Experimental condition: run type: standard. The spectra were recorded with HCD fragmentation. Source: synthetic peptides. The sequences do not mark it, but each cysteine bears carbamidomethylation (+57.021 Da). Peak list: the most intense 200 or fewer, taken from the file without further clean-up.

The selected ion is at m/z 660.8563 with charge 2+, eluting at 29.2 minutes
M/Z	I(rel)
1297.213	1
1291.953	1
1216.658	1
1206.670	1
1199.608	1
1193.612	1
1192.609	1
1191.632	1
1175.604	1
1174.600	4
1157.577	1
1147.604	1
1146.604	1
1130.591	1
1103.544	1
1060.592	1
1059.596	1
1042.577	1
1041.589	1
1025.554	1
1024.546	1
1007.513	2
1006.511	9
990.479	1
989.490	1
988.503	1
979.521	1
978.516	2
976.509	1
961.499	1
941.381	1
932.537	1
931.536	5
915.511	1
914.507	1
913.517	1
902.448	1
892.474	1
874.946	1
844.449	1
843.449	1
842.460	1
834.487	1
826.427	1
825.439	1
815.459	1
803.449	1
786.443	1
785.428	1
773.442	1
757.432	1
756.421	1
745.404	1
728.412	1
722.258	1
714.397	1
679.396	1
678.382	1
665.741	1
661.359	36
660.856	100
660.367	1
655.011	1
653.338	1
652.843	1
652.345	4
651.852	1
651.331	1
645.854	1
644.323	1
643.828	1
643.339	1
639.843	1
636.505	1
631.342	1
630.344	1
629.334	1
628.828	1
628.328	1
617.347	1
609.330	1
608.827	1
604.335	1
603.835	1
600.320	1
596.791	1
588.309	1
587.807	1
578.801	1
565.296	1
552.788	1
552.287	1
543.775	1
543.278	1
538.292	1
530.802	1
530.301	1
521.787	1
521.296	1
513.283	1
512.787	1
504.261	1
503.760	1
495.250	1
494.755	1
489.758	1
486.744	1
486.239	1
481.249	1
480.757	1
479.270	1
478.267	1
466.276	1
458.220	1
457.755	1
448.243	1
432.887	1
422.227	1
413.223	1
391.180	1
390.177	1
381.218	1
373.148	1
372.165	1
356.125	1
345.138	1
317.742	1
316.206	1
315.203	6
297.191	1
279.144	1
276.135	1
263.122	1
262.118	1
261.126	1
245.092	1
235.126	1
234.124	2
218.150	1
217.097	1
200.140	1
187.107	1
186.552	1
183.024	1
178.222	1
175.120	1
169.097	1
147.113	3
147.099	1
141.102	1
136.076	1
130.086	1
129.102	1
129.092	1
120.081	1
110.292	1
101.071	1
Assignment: NFQPRISYPAK (0.99)
PTMs: none
Calculated mass: 1319.6986 Da
Error: -0.4 ppm
Explained intensity: 95%
Bonds covered: 10 of 10
Measured neutral mass: 1319.698 Da
Stretches of unproven order: none
Peak labels: immonium Q = 101.07; immonium F = 120.08; y1-H2O = 129.10; y1-NH3 = 130.09; immonium Y = 136.08; int. PA-CO = 141.10; y1 = 147.11; int. PA = 169.10; y2-H2O = 200.14; y2 = 218.15; a2 = 234.12; a2 M+1 = 235.13; b2-NH3 = 245.09; int. YP = 261.13; b2 = 262.12; b2 M+1 = 263.12; int. FQ = 276.14; y3-H2O = 297.19; y3 = 315.20; y3 M+1 = 316.21; b3-H2O = 372.17; b3-NH3 = 373.15; b3 = 390.18; b3 M+1 = 391.18; b7-H2O^2+ = 413.22; b7^2+ = 422.23; y8-NH3^2+ = 457.76; y8^2+ = 466.28; y4 = 478.27; y4 M+1 = 479.27; b8-H2O^2+ = 494.76; b8-NH3^2+ = 495.25; b8^2+ = 503.76; b8^2+ M+1 = 504.26; y9-H2O^2+ = 521.30; y9-NH3^2+ = 521.79; y9^2+ = 530.30; y9^2+ M+1 = 530.80; b9-H2O^2+ = 543.28; b9-H2O^2+ M+1 = 543.78; b9^2+ = 552.29; b9^2+ M+1 = 552.79; y5 = 565.30; b10-H2O^2+ = 578.80; b10^2+ = 587.81; b10^2+ M+1 = 588.31; y10^2+ = 603.84; y10^2+ M+1 = 604.34; precursor-H2O^2+ = 651.85; precursor-NH3^2+ = 652.35; precursor-NH3^2+ M+1 = 652.84; precursor^2+ = 660.86; precursor^2+ M+1 = 661.36; y6 = 678.38; int. PRISYP = 714.40; b6 = 756.42; b6 M+1 = 757.43; b7-H2O = 825.44; b7-NH3 = 826.43; y7 = 834.49; b7 = 843.45; b7 M+1 = 844.45; y8-H2O = 913.52; y8-NH3 = 914.51; y8-NH3 M+1 = 915.51; y8 = 931.54; y8 M+1 = 932.54; a8 = 978.52; a8 M+1 = 979.52; b8-H2O = 988.50; b8-NH3 = 989.49; b8 = 1006.51; b8 M+1 = 1007.51; y9-H2O = 1041.59; y9-NH3 = 1042.58; y9 = 1059.60; y9 M+1 = 1060.59; a10 = 1146.60; a10 M+1 = 1147.60; b10-NH3 = 1157.58; b10 = 1174.60; b10 M+1 = 1175.60; y10 = 1206.67